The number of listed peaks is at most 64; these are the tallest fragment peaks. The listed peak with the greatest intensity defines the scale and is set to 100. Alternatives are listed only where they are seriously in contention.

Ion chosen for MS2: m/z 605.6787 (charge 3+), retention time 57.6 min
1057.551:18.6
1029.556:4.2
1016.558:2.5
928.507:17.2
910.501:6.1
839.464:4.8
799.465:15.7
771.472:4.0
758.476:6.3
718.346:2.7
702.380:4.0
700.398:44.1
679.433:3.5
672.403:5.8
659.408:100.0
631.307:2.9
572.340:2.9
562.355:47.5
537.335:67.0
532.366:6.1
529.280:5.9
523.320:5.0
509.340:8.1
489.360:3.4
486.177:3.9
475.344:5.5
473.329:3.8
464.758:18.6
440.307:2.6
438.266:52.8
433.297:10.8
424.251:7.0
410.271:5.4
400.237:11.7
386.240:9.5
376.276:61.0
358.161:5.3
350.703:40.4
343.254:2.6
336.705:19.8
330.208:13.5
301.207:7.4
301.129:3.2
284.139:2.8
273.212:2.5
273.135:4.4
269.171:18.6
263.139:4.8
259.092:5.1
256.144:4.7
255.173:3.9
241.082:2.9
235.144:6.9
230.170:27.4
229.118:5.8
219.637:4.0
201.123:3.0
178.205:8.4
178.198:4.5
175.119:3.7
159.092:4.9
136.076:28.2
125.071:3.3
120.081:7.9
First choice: (+229.16)-AHVYVEEVPWK(+229.16) (prob. 99%)
PTMs: a TMT 6/10/11-plex tag on the N-terminus and a TMT 6/10/11-plex tag on K11; Monoisotopic mass: 1814.0133 Da; Bonds covered: 10 of 10; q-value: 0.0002; Measured neutral mass: 1814.014 Da
Ion assignments: 659.408 -> y3; 537.335 -> b3; 376.276 -> y1; 438.266 -> b2; 562.355 -> y2; 700.398 -> b4; 350.703 -> b4^2+; 136.076 -> Imm-Y; 230.170 -> cleaved tag; 464.758 -> b6^2+; 269.171 -> b3^2+; 1057.551 -> b7; 928.507 -> b6; 799.465 -> b5; 330.208 -> y3^2+; 400.237 -> b5^2+; 509.340 -> a3; 301.207 -> b1; 235.144 -> internal VY-28; 758.476 -> y4; 910.501 -> b6-18; 529.280 -> b7^2+; 229.118 -> internal VE; 672.403 -> a4; 410.271 -> a2; 358.161 -> internal VEE; 259.092 -> internal EE; 159.092 -> Imm-W; 263.139 -> internal VY; 256.144 -> internal PW-28; 1029.556 -> a7; 771.472 -> a5; 219.637 -> b2^2+; 201.123 -> internal VE-28; 241.082 -> internal EE-18; 284.139 -> internal PW; 1016.558 -> y6; 273.212 -> a1

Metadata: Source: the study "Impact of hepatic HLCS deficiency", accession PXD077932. Sample source (organism): Mus musculus. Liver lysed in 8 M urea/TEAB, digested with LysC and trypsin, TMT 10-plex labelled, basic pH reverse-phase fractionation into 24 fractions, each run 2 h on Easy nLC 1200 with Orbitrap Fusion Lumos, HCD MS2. Conditions of this sample: run type: fraction series; material: liver; genotype: Hlcs floxed; time: 24 h fasted; tmt mix: eGFP-injected control and iCre-injected Hlcs liver knockout; fraction: 5. Proteolysis: trypsin. MS instrument: Orbitrap Fusion Lumos | fragmentation: HCD.